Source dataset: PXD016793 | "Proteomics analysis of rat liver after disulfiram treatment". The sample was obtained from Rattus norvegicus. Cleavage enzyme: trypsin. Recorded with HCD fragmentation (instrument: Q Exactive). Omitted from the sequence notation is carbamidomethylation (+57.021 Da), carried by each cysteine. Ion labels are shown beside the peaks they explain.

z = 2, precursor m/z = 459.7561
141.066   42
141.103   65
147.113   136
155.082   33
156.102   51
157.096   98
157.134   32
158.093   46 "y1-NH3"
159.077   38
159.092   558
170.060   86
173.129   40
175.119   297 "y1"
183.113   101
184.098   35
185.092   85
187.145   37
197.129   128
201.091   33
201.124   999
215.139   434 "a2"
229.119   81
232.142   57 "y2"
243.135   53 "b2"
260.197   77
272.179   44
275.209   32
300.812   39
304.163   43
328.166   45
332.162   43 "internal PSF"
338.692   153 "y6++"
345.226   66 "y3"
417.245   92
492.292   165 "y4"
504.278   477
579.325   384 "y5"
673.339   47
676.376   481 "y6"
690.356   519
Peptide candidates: {"ELPSFLGR": "high, 99%"}
Modified residues: none | Elemental formula: C42H67N11O12 | Calculated mass: 917.4971 Da | Precursor error: +0.6 ppm | Cleavages seen: 6 of 7 | Protein: Protein S100-A4 (S100a4, P05942) | Position in protein: 41-48 | Neutral mass: 917.498 Da